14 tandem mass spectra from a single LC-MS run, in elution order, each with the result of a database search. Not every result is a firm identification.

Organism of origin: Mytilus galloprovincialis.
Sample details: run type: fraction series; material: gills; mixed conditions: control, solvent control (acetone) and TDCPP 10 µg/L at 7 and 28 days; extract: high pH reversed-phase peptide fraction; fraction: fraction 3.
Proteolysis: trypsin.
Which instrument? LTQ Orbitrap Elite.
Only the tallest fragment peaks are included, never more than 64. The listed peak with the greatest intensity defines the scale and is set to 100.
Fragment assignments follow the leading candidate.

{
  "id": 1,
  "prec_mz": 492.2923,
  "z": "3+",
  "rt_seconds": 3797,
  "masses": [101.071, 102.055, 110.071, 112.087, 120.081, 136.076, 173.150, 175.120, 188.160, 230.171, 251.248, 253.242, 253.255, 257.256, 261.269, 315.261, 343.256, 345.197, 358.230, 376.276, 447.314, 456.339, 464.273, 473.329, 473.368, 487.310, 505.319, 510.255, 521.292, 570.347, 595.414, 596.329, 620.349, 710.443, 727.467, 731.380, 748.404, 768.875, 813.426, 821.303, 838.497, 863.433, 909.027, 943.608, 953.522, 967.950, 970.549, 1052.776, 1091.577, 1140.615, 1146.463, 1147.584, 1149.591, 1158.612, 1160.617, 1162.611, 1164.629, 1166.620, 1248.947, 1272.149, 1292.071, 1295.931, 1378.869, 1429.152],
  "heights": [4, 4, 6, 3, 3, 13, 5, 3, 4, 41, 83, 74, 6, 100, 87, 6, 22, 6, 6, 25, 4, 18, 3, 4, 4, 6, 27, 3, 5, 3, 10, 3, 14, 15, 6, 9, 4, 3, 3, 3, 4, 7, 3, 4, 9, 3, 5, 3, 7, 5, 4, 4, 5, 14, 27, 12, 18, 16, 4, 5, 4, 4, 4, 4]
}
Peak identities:
376.28  y1
505.32  y2
620.35  y3
748.40  y4
863.43  y5
343.26  b1
456.34  b2
727.47  b4
970.55  b6
487.31  y2-H2O
731.38  y4-NH3
595.41  b3-NH3
710.44  b4-NH3
838.50  b5-NH3
953.52  b6-NH3
315.26  a1
101.07  imm(Q)
102.06  imm(E)
112.09  imm(R-NH3)
230.17  intact tag
Best match: (+229.16)-ILRDQDEK(+229.16)
Conf.: almost certain, 99%

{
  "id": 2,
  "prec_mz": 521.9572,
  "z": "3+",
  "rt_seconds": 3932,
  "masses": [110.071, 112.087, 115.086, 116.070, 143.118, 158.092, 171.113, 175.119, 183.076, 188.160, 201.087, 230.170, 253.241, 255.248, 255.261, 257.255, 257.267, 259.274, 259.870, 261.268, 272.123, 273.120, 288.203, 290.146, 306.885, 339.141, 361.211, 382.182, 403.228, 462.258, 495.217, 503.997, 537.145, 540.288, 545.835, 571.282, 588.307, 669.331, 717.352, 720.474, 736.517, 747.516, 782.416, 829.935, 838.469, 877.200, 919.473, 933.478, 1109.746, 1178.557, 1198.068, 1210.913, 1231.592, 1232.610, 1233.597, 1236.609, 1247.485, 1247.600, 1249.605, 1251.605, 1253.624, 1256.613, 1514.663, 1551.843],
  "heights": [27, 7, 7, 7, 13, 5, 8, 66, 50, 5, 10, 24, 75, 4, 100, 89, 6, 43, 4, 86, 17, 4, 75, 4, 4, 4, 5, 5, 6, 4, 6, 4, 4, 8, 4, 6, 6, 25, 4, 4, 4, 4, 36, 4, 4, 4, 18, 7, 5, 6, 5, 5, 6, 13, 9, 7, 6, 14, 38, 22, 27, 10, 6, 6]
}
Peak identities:
175.12  y1
290.15  y2
403.23  y3
588.31  y5
717.35  y6
361.21  b1
158.09  y1-NH3
273.12  y2-NH3
571.28  y5-NH3
462.26  a2
112.09  imm(R-NH3)
230.17  intact tag
Best match: (+229.16)-MEK(+229.16)ENALDR
Conf.: highly likely, 90%

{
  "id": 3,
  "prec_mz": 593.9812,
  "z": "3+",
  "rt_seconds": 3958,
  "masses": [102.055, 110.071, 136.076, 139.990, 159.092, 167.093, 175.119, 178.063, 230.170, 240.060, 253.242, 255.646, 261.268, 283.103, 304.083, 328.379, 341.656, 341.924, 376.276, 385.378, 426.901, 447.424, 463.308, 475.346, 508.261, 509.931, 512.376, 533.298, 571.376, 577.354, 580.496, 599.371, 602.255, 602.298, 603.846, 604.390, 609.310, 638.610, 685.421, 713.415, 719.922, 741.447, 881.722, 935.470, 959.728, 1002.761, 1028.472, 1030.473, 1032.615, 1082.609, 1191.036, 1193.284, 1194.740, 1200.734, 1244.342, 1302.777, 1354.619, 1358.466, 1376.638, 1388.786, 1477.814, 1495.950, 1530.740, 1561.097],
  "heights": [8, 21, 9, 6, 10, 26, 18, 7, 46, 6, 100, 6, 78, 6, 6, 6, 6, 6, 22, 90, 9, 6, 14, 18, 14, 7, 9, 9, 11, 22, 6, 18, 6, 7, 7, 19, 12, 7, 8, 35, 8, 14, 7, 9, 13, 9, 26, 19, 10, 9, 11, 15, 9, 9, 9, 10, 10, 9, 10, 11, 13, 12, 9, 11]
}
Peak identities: no assignments
Best match: unknown

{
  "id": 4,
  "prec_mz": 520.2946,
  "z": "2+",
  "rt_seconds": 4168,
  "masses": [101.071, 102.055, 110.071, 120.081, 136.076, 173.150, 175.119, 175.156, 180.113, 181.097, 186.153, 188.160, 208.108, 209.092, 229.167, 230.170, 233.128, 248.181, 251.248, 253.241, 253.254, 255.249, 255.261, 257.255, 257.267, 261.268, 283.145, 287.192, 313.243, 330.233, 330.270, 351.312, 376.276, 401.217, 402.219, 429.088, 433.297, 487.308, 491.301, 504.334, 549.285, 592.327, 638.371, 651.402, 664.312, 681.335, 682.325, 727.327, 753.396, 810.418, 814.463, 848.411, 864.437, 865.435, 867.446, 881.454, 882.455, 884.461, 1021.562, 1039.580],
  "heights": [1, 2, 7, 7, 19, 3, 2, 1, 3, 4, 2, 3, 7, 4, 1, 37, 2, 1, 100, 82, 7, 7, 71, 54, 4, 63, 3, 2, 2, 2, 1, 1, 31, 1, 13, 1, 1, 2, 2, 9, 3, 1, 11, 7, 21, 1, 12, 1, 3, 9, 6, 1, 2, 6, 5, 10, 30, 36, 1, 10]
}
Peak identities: no assignments
Best match: no reliable match

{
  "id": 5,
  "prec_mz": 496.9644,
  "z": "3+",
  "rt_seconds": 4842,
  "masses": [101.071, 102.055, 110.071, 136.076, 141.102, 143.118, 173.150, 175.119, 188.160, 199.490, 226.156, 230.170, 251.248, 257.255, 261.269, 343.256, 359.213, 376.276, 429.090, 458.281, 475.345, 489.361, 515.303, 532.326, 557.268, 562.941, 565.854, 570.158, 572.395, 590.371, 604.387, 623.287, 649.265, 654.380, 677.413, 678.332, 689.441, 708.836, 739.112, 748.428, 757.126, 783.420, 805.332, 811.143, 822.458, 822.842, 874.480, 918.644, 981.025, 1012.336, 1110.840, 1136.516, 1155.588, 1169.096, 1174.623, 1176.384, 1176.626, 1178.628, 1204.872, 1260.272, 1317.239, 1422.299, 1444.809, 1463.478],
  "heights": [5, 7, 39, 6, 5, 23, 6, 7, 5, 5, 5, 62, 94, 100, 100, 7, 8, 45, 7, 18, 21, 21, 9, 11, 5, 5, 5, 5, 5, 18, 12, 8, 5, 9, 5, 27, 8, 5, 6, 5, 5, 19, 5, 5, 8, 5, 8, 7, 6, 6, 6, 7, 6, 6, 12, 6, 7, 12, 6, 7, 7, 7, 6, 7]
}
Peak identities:
376.28  y1
475.35  y2
590.37  y3
689.44  y4
343.26  b1
458.28  b2
515.30  b3
654.38  b4-NH3
783.42  b5-NH3
102.06  imm(E)
230.17  intact tag
Best match: (+229.16)-IDGREVDVK(+229.16)
Conf.: highly likely, 95%

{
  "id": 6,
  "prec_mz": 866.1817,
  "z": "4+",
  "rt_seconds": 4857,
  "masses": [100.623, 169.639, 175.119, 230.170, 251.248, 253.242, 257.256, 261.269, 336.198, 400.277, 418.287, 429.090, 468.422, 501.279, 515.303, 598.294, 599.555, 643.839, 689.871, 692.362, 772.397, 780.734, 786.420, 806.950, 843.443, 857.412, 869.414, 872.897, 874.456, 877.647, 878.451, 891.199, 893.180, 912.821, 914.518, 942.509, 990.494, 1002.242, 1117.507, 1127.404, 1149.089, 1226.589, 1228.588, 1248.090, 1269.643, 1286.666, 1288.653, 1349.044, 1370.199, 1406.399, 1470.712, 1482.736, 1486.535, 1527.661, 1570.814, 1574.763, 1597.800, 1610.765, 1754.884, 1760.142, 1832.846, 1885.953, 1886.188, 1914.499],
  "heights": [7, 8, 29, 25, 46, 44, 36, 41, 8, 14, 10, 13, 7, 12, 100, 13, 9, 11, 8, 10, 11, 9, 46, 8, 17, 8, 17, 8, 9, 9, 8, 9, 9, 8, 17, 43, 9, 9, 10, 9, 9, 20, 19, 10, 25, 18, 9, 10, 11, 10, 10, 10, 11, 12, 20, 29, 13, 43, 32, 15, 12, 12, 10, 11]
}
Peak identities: no assignments
Best match: not identified

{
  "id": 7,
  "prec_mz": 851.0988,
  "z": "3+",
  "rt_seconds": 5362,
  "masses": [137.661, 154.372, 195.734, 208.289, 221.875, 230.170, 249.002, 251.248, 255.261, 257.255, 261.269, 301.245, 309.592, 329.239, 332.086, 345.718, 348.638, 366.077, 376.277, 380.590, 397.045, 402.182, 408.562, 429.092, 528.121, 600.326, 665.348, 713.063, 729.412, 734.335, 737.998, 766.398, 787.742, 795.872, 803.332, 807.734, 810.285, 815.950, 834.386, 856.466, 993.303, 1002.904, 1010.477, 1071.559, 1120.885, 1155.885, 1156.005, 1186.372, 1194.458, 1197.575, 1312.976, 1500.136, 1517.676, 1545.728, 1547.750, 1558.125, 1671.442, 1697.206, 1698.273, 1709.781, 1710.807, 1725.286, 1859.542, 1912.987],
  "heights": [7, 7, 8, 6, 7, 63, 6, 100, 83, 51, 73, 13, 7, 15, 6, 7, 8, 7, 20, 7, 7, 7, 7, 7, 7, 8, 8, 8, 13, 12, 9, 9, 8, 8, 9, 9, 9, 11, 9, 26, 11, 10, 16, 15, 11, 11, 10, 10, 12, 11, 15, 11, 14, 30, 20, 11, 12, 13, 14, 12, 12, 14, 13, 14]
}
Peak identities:
376.28  y1
665.35  y3
766.40  y4
1709.78  y12
329.24  b1
729.41  b5
1071.56  b8
301.25  a1
230.17  intact tag
Best match: (+229.16)-VQTGNINDLSDDQRTEC(+57.02)K(+229.16)
Conf.: highly likely, 85%
Could also be: other [less likely, 15%]

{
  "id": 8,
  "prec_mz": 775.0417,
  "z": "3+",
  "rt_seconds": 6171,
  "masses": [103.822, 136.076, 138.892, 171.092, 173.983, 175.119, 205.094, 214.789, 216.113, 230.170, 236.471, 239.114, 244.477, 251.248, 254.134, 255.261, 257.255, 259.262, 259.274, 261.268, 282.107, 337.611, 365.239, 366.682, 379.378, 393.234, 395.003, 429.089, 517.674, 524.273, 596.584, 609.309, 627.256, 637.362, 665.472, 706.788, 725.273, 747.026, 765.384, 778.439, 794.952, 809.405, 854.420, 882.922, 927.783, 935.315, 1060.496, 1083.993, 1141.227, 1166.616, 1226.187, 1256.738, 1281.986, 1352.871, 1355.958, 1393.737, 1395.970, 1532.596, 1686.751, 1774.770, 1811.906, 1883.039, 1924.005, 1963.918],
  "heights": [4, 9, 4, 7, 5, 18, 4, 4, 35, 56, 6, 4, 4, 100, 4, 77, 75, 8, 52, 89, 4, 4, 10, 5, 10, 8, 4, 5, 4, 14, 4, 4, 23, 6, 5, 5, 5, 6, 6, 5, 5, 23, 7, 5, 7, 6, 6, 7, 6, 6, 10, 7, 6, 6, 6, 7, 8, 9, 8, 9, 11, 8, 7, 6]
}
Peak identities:
175.12  y1
627.26  y4
1686.75  y12
393.23  b1
524.27  b2
637.36  b3
809.41  b5
365.24  a1
136.08  imm(Y)
230.17  intact tag
Best match: (+229.16)-YMIGDTENAK(+229.16)DC(+57.02)YER
Conf.: more likely than not, 80%
Could also be: other [less likely, 20%]

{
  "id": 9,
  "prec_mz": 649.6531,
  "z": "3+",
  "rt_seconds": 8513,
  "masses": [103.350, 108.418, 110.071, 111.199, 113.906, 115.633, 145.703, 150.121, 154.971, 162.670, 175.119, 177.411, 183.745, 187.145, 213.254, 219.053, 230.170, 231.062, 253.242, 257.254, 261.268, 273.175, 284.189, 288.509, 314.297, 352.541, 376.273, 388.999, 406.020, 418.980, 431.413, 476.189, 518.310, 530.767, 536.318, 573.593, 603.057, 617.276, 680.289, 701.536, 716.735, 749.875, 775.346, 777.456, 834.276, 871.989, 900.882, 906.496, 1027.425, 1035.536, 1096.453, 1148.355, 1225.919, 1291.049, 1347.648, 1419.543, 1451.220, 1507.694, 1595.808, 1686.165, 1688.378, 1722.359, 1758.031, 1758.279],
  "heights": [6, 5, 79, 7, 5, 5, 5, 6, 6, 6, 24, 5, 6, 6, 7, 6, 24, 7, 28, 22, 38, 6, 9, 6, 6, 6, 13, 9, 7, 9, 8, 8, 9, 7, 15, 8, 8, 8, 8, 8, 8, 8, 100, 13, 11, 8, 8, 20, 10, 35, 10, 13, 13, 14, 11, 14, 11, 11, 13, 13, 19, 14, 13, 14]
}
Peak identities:
175.12  y1
536.32  y4
777.46  y6
906.50  y7
1035.54  y8
775.35  b4
518.31  y4-H2O
110.07  imm(H)
230.17  intact tag
Best match: (+229.16)-WDEDHEEQLTLFR
Conf.: highly likely, 90%

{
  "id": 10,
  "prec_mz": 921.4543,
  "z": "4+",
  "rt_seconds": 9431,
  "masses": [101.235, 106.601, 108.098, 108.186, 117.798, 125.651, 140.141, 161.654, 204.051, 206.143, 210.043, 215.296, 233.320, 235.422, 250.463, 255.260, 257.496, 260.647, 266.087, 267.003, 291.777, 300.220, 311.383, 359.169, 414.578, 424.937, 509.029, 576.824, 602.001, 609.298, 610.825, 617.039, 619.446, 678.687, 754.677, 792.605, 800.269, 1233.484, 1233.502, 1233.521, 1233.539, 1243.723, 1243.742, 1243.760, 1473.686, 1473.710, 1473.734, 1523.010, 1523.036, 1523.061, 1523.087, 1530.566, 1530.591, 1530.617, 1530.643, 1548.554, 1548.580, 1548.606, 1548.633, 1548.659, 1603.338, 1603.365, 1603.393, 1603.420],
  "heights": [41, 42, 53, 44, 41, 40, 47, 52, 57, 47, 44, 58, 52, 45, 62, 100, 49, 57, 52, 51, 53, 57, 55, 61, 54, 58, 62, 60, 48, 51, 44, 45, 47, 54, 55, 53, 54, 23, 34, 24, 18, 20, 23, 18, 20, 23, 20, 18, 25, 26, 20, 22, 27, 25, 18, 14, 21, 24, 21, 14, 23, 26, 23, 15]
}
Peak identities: no assignments
Best match: unassigned

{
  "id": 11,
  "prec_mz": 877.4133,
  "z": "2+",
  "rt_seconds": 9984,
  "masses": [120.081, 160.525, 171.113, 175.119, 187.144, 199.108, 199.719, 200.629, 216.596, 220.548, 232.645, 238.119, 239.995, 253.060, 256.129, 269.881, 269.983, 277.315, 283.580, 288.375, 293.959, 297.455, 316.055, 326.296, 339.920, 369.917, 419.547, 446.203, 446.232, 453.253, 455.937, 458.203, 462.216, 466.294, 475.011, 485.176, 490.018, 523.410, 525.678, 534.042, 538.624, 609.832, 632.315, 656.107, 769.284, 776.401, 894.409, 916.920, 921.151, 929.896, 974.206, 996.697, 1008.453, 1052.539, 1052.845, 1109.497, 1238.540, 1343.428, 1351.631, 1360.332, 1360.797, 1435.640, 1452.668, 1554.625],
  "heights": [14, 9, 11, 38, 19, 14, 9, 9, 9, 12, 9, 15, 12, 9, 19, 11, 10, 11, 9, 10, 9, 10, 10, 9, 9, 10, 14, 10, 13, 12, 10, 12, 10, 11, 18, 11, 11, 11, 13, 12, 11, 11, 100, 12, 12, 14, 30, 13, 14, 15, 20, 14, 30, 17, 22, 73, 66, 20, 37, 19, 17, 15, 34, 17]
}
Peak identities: no assignments
Best match: unknown

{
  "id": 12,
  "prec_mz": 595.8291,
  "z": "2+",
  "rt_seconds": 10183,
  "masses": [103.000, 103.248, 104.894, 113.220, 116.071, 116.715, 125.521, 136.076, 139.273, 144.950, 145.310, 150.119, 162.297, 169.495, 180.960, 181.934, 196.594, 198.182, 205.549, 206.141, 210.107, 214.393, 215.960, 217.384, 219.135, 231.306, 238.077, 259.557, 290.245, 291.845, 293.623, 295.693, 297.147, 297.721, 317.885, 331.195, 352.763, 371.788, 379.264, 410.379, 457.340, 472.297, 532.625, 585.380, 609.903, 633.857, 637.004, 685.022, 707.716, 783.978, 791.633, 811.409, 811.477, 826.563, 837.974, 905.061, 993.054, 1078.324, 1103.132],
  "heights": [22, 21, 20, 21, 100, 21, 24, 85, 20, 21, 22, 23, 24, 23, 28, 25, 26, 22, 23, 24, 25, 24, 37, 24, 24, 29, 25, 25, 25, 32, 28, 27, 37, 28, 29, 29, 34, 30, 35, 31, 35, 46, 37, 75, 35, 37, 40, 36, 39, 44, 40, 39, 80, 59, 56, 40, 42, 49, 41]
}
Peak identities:
116.07  y1
472.30  b2
585.38  b3
811.48  b5
136.08  imm(Y)
Best match: (+229.16)-LELPEYTP
Conf.: less likely, 35%
Could also be: other [more likely than not, 65%]

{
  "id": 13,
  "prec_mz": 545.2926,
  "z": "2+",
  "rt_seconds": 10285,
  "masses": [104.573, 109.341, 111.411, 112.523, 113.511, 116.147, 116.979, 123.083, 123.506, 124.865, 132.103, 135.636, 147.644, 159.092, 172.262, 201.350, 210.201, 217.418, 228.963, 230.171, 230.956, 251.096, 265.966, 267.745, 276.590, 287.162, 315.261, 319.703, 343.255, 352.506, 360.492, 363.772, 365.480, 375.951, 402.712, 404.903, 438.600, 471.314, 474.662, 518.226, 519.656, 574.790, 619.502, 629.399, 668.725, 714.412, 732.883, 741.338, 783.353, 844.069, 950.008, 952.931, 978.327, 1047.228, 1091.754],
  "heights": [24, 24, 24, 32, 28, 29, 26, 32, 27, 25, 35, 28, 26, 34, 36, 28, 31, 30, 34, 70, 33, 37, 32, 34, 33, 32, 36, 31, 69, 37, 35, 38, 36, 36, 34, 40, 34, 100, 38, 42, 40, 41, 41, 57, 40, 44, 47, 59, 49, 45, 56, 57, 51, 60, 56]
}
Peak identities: no assignments
Best match: no confident match

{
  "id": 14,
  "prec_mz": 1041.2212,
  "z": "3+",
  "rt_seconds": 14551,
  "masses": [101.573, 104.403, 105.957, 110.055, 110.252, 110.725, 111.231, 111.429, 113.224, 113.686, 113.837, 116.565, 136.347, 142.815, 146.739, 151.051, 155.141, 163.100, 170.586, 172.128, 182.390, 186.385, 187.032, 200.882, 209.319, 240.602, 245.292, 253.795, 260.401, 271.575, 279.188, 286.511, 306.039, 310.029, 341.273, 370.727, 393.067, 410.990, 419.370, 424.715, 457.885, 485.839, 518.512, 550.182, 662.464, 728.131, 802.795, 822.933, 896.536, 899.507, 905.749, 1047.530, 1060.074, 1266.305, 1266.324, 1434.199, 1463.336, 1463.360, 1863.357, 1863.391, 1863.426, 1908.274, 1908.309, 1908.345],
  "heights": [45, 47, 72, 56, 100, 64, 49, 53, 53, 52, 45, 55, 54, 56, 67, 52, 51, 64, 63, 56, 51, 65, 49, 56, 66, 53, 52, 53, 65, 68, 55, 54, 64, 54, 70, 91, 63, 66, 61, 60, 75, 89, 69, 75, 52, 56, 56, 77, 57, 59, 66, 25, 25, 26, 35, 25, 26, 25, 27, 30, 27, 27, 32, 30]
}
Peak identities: no assignments
Best match: no reliable match